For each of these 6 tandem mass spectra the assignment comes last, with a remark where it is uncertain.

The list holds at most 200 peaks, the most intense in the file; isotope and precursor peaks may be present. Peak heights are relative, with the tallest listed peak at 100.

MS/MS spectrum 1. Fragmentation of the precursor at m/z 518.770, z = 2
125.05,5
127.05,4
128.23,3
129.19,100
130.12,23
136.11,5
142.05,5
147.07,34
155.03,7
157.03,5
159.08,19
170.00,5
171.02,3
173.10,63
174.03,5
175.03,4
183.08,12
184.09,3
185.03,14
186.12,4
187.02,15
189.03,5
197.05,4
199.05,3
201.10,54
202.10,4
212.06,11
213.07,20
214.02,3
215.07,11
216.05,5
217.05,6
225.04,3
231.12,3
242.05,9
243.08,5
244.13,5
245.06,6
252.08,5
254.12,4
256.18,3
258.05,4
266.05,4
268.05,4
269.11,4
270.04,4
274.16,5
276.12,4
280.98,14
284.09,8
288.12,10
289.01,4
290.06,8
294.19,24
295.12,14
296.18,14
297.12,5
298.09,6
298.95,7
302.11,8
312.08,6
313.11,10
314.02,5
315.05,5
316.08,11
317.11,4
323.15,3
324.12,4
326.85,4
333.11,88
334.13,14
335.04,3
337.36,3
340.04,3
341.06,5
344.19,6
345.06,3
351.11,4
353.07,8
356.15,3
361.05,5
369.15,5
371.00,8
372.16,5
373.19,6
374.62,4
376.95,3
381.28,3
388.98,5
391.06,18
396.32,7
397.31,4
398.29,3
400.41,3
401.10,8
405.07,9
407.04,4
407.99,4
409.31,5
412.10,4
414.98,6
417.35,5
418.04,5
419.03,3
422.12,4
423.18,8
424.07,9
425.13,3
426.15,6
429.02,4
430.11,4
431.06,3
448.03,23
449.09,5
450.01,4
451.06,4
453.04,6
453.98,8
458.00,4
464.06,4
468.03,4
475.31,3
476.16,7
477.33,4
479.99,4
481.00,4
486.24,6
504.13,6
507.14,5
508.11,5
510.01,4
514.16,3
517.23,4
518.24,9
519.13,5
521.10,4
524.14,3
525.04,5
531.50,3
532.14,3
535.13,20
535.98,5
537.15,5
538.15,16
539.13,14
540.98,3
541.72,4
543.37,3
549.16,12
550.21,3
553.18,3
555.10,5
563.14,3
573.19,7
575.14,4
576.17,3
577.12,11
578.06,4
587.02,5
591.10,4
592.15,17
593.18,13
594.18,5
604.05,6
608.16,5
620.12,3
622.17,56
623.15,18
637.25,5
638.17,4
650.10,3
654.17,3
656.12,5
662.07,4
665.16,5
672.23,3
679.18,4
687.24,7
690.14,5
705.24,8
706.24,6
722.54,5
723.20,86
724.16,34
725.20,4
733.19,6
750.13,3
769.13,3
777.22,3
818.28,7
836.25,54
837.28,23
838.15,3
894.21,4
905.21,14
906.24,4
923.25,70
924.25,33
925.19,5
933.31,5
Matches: {"ISLTSSC[Carbamidomethyl]VK[Acetyl]": "99%"}
Labelled peaks: {"173.10": "a2", "183.08": "b2-H2O", "189.03": "y1", "201.10": "b2", "288.12": "y2", "296.18": "b3-H2O", "448.03": "y3", "449.09": "y3 13C", "535.13": "y4", "535.98": "y4 13C", "622.17": "y5", "623.15": "y5 13C", "723.20": "y6", "724.16": "y6 13C", "836.25": "y7", "837.28": "y7 13C", "923.25": "y8", "924.25": "y8 13C"}

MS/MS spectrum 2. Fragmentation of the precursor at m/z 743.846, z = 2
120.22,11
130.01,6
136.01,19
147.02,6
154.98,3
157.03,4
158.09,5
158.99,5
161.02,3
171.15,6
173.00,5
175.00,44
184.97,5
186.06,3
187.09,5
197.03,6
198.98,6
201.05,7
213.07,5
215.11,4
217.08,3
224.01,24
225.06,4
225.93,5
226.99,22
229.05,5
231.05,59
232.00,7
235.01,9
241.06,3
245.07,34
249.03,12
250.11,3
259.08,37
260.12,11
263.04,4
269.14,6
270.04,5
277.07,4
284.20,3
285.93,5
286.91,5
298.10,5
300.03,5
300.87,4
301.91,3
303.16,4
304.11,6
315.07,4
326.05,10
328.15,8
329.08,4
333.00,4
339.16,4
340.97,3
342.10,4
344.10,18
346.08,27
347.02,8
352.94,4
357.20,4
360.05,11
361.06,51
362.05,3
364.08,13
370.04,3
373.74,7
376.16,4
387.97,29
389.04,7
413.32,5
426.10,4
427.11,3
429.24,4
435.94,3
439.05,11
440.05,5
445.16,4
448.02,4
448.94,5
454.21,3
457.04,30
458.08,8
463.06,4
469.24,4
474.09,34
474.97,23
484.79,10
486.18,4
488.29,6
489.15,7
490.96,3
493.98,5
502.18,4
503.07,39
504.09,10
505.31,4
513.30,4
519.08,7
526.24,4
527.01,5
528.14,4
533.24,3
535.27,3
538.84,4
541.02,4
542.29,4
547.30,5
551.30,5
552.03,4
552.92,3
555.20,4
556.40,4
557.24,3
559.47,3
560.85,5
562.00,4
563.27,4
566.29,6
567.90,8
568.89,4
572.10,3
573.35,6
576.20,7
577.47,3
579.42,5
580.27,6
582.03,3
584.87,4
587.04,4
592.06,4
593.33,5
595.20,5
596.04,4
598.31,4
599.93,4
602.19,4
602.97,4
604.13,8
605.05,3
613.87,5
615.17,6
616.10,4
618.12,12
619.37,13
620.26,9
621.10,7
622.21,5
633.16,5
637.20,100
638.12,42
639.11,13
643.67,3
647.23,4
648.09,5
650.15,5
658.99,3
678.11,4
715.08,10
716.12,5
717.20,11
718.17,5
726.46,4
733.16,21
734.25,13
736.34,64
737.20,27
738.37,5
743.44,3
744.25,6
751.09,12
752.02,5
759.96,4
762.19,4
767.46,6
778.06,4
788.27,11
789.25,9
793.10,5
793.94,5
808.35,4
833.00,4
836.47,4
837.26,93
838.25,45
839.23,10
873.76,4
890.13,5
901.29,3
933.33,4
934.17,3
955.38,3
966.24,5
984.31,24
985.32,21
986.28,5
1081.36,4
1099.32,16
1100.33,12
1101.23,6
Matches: {"[Ammonia-loss]-QFEDFTVYLGER": "99%"}
Labelled peaks: {"136.01": "imm Y", "175.00": "y1", "231.05": "a2", "259.08": "b2", "304.11": "y2", "344.10": "y3-NH3", "360.05": "a3", "361.06": "y3", "362.05": "y3 13C", "370.04": "b3-H2O", "387.97": "b3", "389.04": "b3 13C", "474.09": "y4", "503.07": "b4", "504.09": "b4 13C", "633.16": "b5-NH3", "637.20": "y5", "638.12": "y5 13C", "650.15": "b5", "733.16": "b6-H2O", "734.25": "b6-H2O 13C", "736.34": "y6", "737.20": "y6 13C", "751.09": "b6", "752.02": "b6 13C", "837.26": "y7", "838.25": "y7 13C", "984.31": "y8", "1099.32": "y9", "1100.33": "y9 13C"}

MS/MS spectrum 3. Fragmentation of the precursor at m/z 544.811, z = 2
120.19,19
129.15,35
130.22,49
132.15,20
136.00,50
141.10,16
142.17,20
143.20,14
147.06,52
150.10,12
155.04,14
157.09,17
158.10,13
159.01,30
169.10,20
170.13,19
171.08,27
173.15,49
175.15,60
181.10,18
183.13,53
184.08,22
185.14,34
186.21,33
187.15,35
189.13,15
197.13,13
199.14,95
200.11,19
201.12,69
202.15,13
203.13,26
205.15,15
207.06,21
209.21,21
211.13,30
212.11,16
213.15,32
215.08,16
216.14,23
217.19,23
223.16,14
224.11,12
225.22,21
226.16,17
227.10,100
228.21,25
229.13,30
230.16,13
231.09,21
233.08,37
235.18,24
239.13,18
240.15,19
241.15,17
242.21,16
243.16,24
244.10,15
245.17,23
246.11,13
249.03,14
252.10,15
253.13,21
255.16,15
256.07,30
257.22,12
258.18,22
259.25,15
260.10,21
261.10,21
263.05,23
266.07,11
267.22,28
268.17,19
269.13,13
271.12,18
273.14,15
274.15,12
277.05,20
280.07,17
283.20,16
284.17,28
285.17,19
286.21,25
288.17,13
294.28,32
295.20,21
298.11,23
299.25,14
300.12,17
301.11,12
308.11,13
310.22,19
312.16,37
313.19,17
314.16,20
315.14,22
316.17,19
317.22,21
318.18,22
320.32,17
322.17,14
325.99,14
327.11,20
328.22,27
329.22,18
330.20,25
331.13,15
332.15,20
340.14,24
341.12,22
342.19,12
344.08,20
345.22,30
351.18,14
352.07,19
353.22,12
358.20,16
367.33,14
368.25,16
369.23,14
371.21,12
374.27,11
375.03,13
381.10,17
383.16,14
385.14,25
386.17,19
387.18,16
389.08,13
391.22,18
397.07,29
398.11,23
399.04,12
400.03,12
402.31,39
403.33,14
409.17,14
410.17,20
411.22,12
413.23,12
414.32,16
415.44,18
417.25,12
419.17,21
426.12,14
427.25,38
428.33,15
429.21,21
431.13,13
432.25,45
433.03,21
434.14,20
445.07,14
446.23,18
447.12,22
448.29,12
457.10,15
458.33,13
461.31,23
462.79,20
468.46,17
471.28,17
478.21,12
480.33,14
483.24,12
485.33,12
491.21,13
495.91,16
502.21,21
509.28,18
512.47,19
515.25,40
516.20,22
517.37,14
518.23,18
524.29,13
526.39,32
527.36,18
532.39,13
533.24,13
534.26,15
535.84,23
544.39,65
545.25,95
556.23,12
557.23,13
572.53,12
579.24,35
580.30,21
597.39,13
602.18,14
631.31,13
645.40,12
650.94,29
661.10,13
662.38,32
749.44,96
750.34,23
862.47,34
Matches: no peptide assigned

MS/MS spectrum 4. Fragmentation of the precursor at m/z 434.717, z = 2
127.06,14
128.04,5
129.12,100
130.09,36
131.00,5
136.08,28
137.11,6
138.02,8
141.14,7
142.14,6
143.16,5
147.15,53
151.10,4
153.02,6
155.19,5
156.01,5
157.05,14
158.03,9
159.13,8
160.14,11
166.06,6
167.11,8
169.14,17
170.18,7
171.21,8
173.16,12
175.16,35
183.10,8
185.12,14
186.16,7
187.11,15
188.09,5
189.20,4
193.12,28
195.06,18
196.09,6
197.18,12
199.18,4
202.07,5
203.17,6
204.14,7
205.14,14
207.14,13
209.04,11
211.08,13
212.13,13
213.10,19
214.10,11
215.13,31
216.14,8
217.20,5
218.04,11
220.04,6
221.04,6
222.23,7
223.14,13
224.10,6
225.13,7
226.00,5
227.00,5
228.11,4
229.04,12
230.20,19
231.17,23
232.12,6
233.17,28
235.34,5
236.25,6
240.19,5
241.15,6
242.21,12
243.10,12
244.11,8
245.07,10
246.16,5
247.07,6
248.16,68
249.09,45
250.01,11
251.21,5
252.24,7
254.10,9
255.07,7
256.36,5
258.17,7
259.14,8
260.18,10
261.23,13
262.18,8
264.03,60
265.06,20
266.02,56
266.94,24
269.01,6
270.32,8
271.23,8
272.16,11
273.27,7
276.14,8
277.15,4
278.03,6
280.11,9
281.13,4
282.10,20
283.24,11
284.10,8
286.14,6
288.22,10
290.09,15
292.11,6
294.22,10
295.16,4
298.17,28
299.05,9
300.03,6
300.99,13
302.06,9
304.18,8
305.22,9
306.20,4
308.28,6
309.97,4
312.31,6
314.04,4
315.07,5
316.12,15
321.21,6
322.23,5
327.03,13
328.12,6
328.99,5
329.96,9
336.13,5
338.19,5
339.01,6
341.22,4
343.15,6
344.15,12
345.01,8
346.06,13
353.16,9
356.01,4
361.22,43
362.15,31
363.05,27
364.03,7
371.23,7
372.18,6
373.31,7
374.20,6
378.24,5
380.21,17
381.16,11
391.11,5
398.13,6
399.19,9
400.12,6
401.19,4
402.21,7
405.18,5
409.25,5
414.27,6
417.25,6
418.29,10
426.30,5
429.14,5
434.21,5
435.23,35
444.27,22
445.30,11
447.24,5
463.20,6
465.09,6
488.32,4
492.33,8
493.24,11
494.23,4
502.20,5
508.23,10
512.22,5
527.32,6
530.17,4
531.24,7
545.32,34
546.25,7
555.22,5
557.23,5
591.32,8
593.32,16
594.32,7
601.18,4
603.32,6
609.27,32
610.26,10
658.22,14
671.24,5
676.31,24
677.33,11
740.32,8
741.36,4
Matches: {"GAM[Oxidation]TMLTK": "55%", "GAMTM[Oxidation]LTK": "40%"}
Labelled peaks (top candidate): {"129.12": "b2", "147.15": "y1", "248.16": "y2 or a3", "276.14": "b3", "361.22": "y3", "492.33": "y4", "508.23": "b5", "593.32": "y5", "594.32": "y5 13C"}

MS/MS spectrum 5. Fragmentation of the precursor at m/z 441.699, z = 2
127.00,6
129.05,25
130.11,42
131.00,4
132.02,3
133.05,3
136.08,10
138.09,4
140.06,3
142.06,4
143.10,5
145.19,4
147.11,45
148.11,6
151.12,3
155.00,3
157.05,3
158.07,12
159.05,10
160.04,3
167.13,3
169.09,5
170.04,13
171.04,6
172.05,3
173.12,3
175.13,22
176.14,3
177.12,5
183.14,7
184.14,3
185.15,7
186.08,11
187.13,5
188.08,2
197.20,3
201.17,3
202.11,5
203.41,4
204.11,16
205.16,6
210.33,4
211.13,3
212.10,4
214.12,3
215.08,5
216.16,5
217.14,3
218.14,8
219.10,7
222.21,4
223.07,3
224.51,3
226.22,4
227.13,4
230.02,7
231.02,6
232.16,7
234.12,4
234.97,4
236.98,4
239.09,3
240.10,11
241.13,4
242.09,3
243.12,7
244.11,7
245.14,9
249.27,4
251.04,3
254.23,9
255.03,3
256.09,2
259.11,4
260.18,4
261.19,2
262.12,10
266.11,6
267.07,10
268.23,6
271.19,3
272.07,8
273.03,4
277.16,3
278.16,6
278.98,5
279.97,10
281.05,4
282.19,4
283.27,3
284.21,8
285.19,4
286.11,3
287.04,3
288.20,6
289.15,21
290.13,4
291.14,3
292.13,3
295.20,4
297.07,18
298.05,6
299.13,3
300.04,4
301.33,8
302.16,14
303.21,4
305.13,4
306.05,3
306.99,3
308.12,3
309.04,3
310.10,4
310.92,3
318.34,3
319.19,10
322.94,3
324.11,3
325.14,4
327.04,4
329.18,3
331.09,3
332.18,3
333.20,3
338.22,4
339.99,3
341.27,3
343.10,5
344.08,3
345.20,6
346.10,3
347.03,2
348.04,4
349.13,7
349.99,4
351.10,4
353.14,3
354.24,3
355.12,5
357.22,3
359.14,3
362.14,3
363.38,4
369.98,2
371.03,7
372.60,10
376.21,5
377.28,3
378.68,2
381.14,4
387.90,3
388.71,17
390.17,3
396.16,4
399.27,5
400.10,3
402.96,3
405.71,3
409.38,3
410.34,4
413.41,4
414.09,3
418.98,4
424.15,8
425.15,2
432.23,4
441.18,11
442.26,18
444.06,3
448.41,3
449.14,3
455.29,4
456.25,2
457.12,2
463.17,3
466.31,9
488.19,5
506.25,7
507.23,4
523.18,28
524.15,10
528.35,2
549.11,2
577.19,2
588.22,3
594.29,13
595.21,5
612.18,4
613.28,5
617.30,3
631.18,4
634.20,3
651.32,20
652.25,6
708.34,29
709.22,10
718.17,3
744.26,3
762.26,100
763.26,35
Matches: {"C[Carbamidomethyl]QAGFSGR": "99%"}
Labelled peaks: {"158.07": "y1-NH3", "175.13": "y1", "232.16": "y2", "262.12": "y5 2+", "272.07": "b2-NH3", "289.15": "b2", "302.16": "y3-NH3", "319.19": "y3", "343.10": "b3-NH3", "466.31": "y4", "523.18": "y5", "524.15": "y5 13C", "594.29": "y6", "595.21": "y6 13C", "651.32": "b6", "652.25": "b6 13C", "708.34": "b7", "709.22": "b7 13C"}

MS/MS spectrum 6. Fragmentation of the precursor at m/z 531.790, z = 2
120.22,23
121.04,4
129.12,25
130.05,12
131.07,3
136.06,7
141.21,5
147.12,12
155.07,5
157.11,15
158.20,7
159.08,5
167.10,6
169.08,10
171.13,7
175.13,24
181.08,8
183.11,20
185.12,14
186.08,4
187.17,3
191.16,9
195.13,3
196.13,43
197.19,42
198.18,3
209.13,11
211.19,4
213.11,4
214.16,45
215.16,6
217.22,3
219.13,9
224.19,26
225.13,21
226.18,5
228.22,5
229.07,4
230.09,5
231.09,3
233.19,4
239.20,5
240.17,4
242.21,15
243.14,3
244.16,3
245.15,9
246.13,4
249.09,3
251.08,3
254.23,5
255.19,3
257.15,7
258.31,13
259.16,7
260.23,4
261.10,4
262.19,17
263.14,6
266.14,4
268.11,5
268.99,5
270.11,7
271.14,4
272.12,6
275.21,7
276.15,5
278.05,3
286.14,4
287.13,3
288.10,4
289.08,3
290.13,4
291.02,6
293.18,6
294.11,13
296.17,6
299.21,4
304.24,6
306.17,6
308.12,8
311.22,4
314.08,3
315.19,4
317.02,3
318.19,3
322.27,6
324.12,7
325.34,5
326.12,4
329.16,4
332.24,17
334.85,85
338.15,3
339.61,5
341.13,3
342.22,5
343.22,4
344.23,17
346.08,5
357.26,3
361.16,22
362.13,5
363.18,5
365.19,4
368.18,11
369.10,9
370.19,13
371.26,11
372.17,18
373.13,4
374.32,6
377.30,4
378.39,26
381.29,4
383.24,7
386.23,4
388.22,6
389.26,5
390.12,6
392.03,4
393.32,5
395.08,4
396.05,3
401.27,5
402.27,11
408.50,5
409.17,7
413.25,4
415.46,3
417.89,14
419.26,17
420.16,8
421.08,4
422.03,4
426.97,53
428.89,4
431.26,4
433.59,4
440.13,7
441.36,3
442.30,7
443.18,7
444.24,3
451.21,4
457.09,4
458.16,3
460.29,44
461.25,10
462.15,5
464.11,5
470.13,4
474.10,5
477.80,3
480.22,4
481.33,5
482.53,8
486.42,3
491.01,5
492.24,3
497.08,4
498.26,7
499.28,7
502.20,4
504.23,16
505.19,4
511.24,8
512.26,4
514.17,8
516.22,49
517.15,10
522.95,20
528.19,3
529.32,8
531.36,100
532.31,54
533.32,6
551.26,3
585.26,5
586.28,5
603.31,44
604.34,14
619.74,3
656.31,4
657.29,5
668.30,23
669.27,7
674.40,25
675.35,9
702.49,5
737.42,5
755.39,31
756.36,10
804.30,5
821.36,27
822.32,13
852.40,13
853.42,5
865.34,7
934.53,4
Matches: {"[Gln->pyro-Glu]-QVPSHAVVSR": "99%"}
Labelled peaks: {"157.11": "y1-H2O", "175.13": "y1", "183.11": "a2", "211.19": "b2", "245.15": "y2-NH3", "262.19": "y2", "290.13": "b3-H2O", "308.12": "b3", "334.85": "y6 2+", "344.23": "y3-NH3", "361.16": "y3", "362.13": "y3 13C", "378.39": "y7 2+", "426.97": "y8 2+", "442.30": "y4-H2O", "460.29": "y4", "461.25": "y4 13C", "522.95": "p-H2O 2+", "585.26": "b6-H2O", "586.28": "b6-NH3", "603.31": "b6", "604.34": "b6 13C", "668.30": "y6", "669.27": "y6 13C", "737.42": "y7-H2O", "755.39": "y7", "756.36": "y7 13C", "852.40": "y8", "853.42": "y8 13C"}

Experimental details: The sample was taken from Mus musculus. Note that the instrument was Orbitrap Fusion Lumos. Fragment tolerance: 0.5 m/z.